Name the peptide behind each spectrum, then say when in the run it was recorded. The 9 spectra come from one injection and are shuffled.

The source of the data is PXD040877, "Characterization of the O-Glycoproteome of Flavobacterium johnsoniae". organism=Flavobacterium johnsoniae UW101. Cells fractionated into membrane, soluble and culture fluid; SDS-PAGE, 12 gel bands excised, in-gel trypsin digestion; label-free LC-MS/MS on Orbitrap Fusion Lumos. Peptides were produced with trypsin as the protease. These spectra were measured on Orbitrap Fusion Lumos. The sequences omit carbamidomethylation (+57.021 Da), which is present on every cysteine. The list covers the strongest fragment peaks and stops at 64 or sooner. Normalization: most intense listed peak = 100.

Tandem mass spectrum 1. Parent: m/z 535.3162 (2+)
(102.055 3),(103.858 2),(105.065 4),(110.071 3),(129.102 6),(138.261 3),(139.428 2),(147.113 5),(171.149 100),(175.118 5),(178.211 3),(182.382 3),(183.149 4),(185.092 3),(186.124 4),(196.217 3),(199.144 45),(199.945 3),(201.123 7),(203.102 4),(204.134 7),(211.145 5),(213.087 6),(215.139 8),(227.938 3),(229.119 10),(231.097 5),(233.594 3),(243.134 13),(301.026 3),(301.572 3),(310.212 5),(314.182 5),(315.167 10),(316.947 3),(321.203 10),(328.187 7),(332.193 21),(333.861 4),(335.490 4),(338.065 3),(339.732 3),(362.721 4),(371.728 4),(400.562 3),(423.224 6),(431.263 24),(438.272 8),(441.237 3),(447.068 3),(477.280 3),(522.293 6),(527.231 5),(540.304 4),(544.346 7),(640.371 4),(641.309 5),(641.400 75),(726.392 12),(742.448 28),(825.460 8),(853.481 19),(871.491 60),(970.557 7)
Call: VVETPIVQGK
Probability correct: 99%
Fragment assignments: 102.055 is E immonium, 129.102 is y1-H2O, 147.113 is y1, 171.149 is a2, 183.149 is internal PI-CO, 186.124 is y2-H2O, 199.144 is b2, 201.123 is internal VE-CO, 203.102 is internal ET-CO, 204.134 is y2, 211.145 is internal PI, 213.087 is internal ET-H2O, 229.119 is internal VE, 231.097 is internal ET, 310.212 is internal PIV, 314.182 is y3-H2O, 315.167 is y3-NH3, 321.203 is y6++, 328.187 is b3, 332.193 is y3, 362.721 is y7-H2O++, 371.728 is y7++, 431.263 is y4, 438.272 is internal PIVQ, 441.237 is internal ETPI, 544.346 is y5, 641.400 is y6, 742.448 is y7, 853.481 is y8-H2O, 871.491 is y8, 970.557 is y9
Recorded at 24.7 min

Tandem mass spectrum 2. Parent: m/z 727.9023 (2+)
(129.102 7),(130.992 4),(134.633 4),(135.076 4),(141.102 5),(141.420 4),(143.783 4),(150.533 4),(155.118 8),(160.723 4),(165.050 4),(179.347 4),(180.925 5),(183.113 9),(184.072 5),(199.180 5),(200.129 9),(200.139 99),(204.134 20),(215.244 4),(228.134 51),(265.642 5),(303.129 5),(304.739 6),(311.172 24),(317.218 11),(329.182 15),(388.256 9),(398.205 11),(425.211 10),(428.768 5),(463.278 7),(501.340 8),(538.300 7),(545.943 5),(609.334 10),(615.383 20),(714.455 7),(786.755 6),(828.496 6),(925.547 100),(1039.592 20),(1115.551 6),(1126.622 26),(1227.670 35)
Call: NITSNPNVNLALGK
Probability correct: 99%
Fragment assignments: 129.102 is y1-H2O, 200.139 is a2, 204.134 is y2, 228.134 is b2, 303.129 is internal TSN, 311.172 is b3-H2O, 317.218 is y3, 329.182 is b3, 388.256 is y4, 398.205 is b4-H2O, 425.211 is internal NPNV, 463.278 is y9++, 501.340 is y5, 538.300 is internal PNVNL, 609.334 is internal PNVNLA, 615.383 is y6, 714.455 is y7, 828.496 is y8, 925.547 is y9, 1039.592 is y10, 1126.622 is y11, 1227.670 is y12
Recorded at 31.6 min

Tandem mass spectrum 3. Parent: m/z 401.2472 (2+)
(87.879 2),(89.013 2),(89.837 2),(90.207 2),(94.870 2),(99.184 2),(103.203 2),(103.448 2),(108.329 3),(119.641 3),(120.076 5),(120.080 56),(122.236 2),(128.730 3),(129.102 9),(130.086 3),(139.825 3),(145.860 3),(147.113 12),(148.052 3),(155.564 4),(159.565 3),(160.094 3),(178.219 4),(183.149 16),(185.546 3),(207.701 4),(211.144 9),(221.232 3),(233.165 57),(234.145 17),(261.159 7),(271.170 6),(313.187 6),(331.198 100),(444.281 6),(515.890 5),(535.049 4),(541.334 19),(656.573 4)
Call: FIPLPSK
Probability correct: 99%
Fragment assignments: 120.080 is F immonium, 129.102 is y1-H2O, 130.086 is y1-NH3, 147.113 is y1, 183.149 is internal IP-CO, 211.144 is internal IP, 233.165 is a2, 234.145 is y2, 261.159 is b2, 271.170 is y5++, 313.187 is y3-H2O, 331.198 is y3, 444.281 is y4, 541.334 is y5
Recorded at 29.4 min

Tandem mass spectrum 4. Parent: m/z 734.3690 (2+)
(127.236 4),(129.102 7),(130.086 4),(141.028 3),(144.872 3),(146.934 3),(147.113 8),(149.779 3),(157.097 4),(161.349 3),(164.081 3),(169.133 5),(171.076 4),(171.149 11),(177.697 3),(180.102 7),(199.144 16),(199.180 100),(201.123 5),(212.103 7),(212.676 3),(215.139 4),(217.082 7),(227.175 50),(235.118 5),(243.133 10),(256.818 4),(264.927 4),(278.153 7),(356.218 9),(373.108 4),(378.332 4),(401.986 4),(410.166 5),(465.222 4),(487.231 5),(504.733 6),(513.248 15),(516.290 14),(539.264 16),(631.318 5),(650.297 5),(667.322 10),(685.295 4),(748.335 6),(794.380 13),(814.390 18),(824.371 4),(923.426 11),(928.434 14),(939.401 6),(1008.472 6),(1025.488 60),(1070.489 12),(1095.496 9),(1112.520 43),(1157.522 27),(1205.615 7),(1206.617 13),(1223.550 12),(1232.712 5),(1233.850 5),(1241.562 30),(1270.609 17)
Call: LLESPNFQNFMK
Probability correct: 99%
Fragment assignments: 129.102 is y1-H2O, 130.086 is y1-NH3, 147.113 is y1, 199.180 is a2, 212.103 is internal PN, 215.139 is internal LE-CO, 217.082 is internal ES, 227.175 is b2, 243.133 is internal LE, 278.153 is y2, 356.218 is b3, 487.231 is internal PNFQ, 504.733 is y8-NH3++, 513.248 is y8++, 539.264 is y4, 650.297 is y5-NH3, 667.322 is y5, 814.390 is y6, 928.434 is y7, 1025.488 is y8, 1095.496 is y9-NH3, 1112.520 is y9, 1223.550 is y10-H2O, 1241.562 is y10
Another precursor seems to contribute: VVISFEYDGLGNR [z=2] - 199.144 is b2, 516.290 is y5, 631.318 is y6, 794.380 is y7, 923.426 is y8, 1070.489 is y9, 1157.522 is y10, 1270.609 is y11
Recorded at 39.1 min

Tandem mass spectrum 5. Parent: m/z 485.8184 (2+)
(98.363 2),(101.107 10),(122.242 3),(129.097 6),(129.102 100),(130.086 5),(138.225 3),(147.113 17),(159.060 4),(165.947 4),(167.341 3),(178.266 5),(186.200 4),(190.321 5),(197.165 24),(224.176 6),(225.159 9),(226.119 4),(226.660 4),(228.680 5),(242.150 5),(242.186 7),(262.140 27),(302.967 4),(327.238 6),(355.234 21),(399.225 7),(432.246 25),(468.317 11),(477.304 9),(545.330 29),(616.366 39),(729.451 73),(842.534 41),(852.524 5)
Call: KLIALGIDK
Probability correct: 99%
Fragment assignments: 101.107 is a1, 129.102 is y1-H2O, 130.086 is y1-NH3, 147.113 is y1, 224.176 is b2-H2O, 225.159 is b2-NH3, 242.150 is internal ALG, 242.186 is b2, 262.140 is y2, 355.234 is internal IALG, 399.225 is internal LGID, 432.246 is y4, 477.304 is precursor-NH3++, 545.330 is y5, 616.366 is y6, 729.451 is y7, 842.534 is y8
Recorded at 27.7 min

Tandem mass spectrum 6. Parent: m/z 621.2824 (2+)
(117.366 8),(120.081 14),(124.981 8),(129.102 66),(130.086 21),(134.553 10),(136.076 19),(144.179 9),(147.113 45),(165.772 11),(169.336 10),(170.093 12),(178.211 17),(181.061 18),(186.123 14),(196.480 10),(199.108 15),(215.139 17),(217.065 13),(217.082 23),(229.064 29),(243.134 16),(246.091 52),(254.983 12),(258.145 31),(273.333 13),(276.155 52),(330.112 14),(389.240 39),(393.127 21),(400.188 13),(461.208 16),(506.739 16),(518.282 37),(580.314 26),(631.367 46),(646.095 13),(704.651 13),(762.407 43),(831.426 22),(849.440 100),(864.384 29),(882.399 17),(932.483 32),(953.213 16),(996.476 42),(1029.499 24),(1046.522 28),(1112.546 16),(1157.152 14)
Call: MNM(ox)SMLEIEK
Probability correct: 99%
Fragment assignments: 129.102 is y1-H2O, 130.086 is y1-NH3, 147.113 is y1, 215.139 is internal LE-CO, 229.064 is b2-NH3, 243.134 is internal LE, 246.091 is b2, 258.145 is y2-H2O, 276.155 is y2, 389.240 is y3, 393.127 is b3, 461.208 is internal SMLE, 518.282 is y4, 631.367 is y5, 762.407 is y6, 831.426 is y7-H2O, 849.440 is y7, 996.476 is y8, 1046.522 is y9-CH4SO
Recorded at 29.8 min

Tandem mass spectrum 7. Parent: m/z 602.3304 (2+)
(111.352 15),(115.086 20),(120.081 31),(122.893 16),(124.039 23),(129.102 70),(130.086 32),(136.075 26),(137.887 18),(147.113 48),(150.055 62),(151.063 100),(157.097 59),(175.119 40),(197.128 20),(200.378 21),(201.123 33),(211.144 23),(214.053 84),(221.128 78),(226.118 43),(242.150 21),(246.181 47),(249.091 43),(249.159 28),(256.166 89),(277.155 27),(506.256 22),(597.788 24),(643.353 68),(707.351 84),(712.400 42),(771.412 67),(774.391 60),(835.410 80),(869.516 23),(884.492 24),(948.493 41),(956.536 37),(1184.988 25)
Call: VGVIQGM(ox)LTNR
Probability correct: 99%
Fragment assignments: 129.102 is a2, 157.097 is b2, 175.119 is y1, 256.166 is b3, 643.353 is y6-CH4SO, 707.351 is y6, 771.412 is y7-CH4SO, 835.410 is y7, 884.492 is y8-CH4SO, 948.493 is y8
Recorded at 33.4 min

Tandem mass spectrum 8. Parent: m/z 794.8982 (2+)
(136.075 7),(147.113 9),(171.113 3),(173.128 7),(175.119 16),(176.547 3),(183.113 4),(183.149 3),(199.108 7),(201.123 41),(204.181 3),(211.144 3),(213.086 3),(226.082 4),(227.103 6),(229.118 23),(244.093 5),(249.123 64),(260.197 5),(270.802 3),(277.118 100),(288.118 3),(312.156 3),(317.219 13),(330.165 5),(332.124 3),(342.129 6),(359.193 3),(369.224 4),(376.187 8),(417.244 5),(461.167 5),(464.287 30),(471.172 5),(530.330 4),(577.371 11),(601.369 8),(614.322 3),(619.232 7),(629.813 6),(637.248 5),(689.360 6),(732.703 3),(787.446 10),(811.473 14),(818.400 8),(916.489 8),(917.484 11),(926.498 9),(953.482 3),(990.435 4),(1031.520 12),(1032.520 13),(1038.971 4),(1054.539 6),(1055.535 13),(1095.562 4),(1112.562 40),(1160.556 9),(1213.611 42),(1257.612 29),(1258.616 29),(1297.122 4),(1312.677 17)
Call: FEVTGEDSFIFGLK
Probability correct: 99%
Fragment assignments: 147.113 is y1, 171.113 is internal GL, 173.128 is internal VT-CO, 183.113 is internal VT-H2O, 201.123 is internal VT, 249.123 is a2, 260.197 is y2, 277.118 is b2, 288.118 is internal TGE, 317.219 is y3, 376.187 is b3, 464.287 is y4, 577.371 is y5, 811.473 is y7, 926.498 is y8, 1055.535 is y9, 1112.562 is y10, 1213.611 is y11, 1312.677 is y12
Another precursor seems to contribute: DLTPEDEWALLER [z=2] - 175.119 is y1, 229.118 is b2, 330.165 is b3, 417.244 is y3, 530.330 is y4, 601.369 is y5, 787.446 is y6, 916.489 is y7, 1031.520 is y8, 1160.556 is y9, 1257.612 is y10
Recorded at 44.7 min

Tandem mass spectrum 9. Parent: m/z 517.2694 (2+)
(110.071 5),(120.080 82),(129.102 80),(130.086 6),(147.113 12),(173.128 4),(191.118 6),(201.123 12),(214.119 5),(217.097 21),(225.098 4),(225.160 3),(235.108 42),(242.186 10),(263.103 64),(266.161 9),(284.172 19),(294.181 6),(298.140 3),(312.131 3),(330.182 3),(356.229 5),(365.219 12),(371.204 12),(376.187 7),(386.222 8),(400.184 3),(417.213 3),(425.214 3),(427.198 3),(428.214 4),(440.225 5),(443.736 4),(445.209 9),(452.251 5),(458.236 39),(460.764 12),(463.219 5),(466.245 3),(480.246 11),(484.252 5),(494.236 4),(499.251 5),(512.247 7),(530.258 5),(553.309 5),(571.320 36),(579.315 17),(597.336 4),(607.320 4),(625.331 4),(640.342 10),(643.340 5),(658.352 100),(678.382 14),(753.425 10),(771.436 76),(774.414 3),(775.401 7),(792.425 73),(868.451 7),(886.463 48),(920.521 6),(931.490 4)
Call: FDLSISSHK
Probability correct: 99%
Fragment assignments: 110.071 is H immonium, 120.080 is F immonium, 129.102 is y1-H2O, 130.086 is y1-NH3, 147.113 is y1, 173.128 is internal LS-CO, 201.123 is internal LS, 225.098 is internal SH, 235.108 is a2, 263.103 is b2, 266.161 is y2-H2O, 284.172 is y2, 312.131 is internal SSH, 371.204 is y3, 376.187 is b3, 386.222 is y7++, 425.214 is internal ISSH, 440.225 is y4-H2O, 443.736 is y8++, 445.209 is b4-H2O, 458.236 is y4, 463.219 is b4, 553.309 is y5-H2O, 571.320 is y5, 640.342 is y6-H2O, 658.352 is y6, 753.425 is y7-H2O, 771.436 is y7, 868.451 is y8-H2O, 886.463 is y8
Another precursor seems to contribute: LKNVVDAFK [z=2] - 242.186 is b2, 294.181 is y2, 356.229 is b3, 365.219 is y3, 480.246 is y4, 579.315 is y5, 678.382 is y6, 792.425 is y7, 920.521 is y8
Recorded at 26.8 min